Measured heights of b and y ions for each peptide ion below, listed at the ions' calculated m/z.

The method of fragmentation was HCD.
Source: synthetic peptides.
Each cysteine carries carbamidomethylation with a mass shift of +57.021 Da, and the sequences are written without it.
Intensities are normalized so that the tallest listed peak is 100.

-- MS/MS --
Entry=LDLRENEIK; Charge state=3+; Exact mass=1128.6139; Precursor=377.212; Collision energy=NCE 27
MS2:
147.113 ... 25 y1
229.118 ... 7 b2
260.197 ... 23 y2
394.717 ... 3 y6(2+)
451.259 ... 60 y7(2+)
503.282 ... 2 y4
508.772 ... 100 y8(2+)
632.325 ... 2 y5
870.432 ... 18 b7

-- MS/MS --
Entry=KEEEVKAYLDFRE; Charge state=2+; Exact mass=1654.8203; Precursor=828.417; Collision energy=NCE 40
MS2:
148.060 ... 2 y1
258.145 ... 6 b2
387.187 ... 5 b3
451.230 ... 100 y3
516.230 ... 5 b4
521.272 ... 2 y8(2+)
566.257 ... 5 y4
615.298 ... 3 b5
679.341 ... 5 y5
842.404 ... 12 y6
913.441 ... 22 y7
1041.536 ... 16 y8
1140.605 ... 8 y9
1269.647 ... 4 y10
1398.690 ... 2 y11

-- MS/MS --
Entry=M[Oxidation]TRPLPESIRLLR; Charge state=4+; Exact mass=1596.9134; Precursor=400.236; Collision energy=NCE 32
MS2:
175.119 ... 13 y1
203.099 ... 2 b3(2+)
288.203 ... 2 y2
328.538 ... 12 y8(3+)
335.740 ... 1 y5(2+)
379.256 ... 26 y6(2+)
401.287 ... 4 y3
405.191 ... 8 b3
443.777 ... 27 y7(2+)
450.617 ... 8 y11(3+)
484.300 ... 15 y12(3+)
492.303 ... 100 y8(2+)
548.846 ... 4 y9(2+)
597.372 ... 16 y10(2+)
615.328 ... 4 b5

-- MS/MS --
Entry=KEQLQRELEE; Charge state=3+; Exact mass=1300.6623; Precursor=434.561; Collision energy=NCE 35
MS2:
148.060 ... 100 y1
258.145 ... 5 b2
386.203 ... 9 b3
392.227 ... 10 b6(2+)
456.749 ... 39 b7(2+)
499.287 ... 57 b4
513.291 ... 21 b8(2+)
577.812 ... 14 b9(2+)
627.346 ... 4 b5
675.331 ... 2 y5
783.447 ... 2 b6
803.389 ... 2 y6
912.490 ... 4 b7
1025.574 ... 1 b8